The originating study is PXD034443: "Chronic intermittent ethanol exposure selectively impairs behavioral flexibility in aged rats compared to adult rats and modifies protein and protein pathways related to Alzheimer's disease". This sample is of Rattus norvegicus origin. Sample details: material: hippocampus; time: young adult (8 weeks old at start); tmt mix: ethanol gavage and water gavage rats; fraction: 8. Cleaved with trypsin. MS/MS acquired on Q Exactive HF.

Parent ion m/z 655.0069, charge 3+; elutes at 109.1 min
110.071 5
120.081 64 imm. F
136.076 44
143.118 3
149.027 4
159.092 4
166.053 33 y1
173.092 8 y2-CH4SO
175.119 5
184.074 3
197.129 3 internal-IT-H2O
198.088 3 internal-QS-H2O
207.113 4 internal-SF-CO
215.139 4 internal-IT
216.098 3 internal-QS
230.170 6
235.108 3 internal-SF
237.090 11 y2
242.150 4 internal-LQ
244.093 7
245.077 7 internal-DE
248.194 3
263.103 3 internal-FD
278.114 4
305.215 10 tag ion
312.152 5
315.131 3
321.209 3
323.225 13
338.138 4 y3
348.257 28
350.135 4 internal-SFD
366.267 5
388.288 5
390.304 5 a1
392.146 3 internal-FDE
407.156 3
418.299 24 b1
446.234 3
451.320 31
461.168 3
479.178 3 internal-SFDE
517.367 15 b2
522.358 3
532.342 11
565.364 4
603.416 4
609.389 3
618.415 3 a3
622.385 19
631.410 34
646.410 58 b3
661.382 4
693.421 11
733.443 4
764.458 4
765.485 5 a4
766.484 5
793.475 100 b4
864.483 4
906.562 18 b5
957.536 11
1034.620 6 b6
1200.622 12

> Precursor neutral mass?
In daltons, 1961.999, from (m/z − 1.00728) × 3.

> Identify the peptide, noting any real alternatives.
* [+304.2071]-IVEFLQSFDEITAM[+15.9949], probability 99%

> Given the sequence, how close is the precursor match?
From the calculated m/z, 655.0066, an error of +0.4 ppm follows.